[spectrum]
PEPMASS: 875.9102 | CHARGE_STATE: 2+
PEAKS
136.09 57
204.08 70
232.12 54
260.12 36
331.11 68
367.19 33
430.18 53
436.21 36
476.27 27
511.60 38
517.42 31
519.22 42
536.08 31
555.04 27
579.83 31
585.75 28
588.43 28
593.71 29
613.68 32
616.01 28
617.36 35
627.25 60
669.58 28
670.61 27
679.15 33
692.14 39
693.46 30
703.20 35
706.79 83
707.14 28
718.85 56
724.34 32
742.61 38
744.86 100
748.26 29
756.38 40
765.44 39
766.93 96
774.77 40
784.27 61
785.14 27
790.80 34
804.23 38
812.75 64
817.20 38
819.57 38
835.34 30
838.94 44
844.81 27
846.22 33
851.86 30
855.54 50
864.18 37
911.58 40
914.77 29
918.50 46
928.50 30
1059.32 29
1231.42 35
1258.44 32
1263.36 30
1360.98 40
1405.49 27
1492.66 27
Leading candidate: C[Carbamidomethyl]VAVVDHM[Oxidation]VDELYGK - almost certain
Modified residues: carbamidomethylation on C1 and oxidation on M8
Molecular formula: C75H119N19O25S2
Theoretical neutral mass: 1749.8066 Da
Precursor error: -0.4 ppm
Share of listed intensity explained: 18%
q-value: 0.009
Protein match: 3-dehydroquinate synthase (Tery_2977, Q110D9)
Taxon: Trichodesmium erythraeum
Order not shown by the fragments: C1-V2, V5-M8, D10-L12, G14-K15
Ions assigned: 204.08 is y2, 367.19 is y3, 724.34 is y6, 260.12 is b2, 331.11 is b3, 430.18 is b4, 928.50 is b8, 707.14 is y6-NH3, 232.12 is a2, 136.09 is imm(Y)

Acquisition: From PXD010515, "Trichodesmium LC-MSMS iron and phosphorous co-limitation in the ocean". The sample was sourced from Trichodesmium erythraeum IMS101. Sample conditions: strain: IMS101. Cleavage enzyme: trypsin. Measurements were performed with Orbitrap Fusion as the instrument. Expect fragment mass errors of up to 0.5 m/z.